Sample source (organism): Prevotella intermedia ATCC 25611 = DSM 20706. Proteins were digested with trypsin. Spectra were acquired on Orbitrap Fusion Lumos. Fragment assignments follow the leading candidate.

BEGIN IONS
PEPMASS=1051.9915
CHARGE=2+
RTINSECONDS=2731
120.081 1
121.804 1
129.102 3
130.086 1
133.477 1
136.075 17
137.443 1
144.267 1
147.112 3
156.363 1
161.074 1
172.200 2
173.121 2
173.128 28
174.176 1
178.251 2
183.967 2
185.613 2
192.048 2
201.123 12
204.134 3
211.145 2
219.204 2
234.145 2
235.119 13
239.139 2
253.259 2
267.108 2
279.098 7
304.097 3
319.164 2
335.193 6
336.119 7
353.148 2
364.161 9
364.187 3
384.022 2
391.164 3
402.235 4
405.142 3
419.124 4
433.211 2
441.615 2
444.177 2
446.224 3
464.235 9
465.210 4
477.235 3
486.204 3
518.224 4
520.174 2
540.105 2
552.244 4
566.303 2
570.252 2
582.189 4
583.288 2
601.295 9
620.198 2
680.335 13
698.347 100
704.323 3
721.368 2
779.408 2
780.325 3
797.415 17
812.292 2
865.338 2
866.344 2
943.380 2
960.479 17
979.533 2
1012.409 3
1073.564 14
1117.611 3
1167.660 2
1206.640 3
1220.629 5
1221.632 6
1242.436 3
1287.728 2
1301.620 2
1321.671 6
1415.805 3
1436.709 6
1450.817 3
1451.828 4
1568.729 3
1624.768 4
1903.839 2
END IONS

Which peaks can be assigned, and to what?
y1 +K = 147.112, y2 +S = 234.145, y3 +T = 335.193, y4 +E = 464.235, y5 +H = 601.295, y6 +P = 698.347, y7 +V = 797.415, y8 +Y = 960.479, y9 +L = 1073.564, y10 +F = 1220.629, y11 +T = 1321.671, y12 +D = 1436.709, y14 +GM = 1624.768, b2 +SI = 201.123, b3 +Y = 364.187, y1-H2O = 129.102, y1-NH3 = 130.086, y4-H2O = 446.224, y5-H2O = 583.288, y6-H2O = 680.335, y7-H2O = 779.408, b5-H2O = 518.224, b8-H2O = 865.338, b9-H2O = 1012.409, a2 = 173.128, internal-PH = 235.119, internal-HE = 267.108, internal-YD = 279.098, internal-DGM = 304.097, internal-YDG = 336.119, internal-PHE = 364.161, internal-GMDT = 405.142, internal-DGMD = 419.124, internal-PHET = 465.210, internal-DTFL = 477.235, internal-PHETS = 552.244, imm F = 120.081, imm Y = 136.075, b8-H2O isotope = 866.344, y10 isotope = 1221.632

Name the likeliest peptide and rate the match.
SIYDGMDTFLYVPHETSK - firm